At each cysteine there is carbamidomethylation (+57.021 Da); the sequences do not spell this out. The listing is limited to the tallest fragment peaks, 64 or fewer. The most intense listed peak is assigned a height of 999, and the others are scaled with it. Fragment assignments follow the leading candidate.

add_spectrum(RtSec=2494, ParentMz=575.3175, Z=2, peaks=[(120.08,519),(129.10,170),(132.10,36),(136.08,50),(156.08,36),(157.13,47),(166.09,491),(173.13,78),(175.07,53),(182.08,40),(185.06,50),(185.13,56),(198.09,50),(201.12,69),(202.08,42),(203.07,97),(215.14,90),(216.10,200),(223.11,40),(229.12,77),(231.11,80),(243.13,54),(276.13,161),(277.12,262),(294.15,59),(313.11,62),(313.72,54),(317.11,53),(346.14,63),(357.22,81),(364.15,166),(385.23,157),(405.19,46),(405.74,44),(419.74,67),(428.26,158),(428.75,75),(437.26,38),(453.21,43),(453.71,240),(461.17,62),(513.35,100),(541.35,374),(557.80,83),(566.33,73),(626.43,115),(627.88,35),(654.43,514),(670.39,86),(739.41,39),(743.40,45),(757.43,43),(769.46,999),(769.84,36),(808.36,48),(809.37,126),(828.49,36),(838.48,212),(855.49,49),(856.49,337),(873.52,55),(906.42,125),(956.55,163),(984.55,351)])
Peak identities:
* 166.09 = y1 +F
* 294.15 = y2 +Q
* 201.12 = b2 +VT
* 357.22 = b3 +R
* 428.26 = b4 +A
* 541.35 = b5 +L
* 654.43 = b6 +L
* 769.46 = b7 +D
* 385.23 = b7++
* 856.49 = b8 +S
* 428.75 = b8++
* 984.55 = b9 +Q
* 276.13 = y2-H2O
* 277.12 = y2-NH3
* 364.15 = y3-NH3
* 838.48 = b8-H2O
* 419.74 = b8-H2O++
* 173.13 = a2
* 513.35 = a5
* 626.43 = a6
* 828.49 = a8
* 956.55 = a9
* 157.13 = AL-CO internal
* 175.07 = DS-CO internal
* 185.06 = DS-H2O internal
* 185.13 = AL internal
* 198.09 = SQ-H2O internal
* 203.07 = DS internal
* 216.10 = SQ internal
* 229.12 = LD internal
* 120.08 = imm(F)
Match: VTRALLDSQF
Assignment confidence: 0.99
Mods: none; Elemental formula: C51H84N14O16; Calculated mass: 1148.6190 Da; Precursor error: +1.3 ppm; Intensity explained: 74%; Bond coverage: 8 of 9; Observed mass: 1148.620 Da

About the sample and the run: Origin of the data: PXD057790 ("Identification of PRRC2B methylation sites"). Sample from Homo sapiens. The study asks whether arginines in the RG-rich regions of the human RNA-binding protein PRRC2B are methylated. HA-tagged PRRC2B was immunoprecipitated from transfected HEK 293T cells, digested with chymotrypsin and analysed by LC-MS/MS to map methylated arginines. Sample details: strain: HEK 293T; extract: chymotrypsin digest. Enzyme: chymotrypsin. MS/MS on Q Exactive, fragmentation by HCD.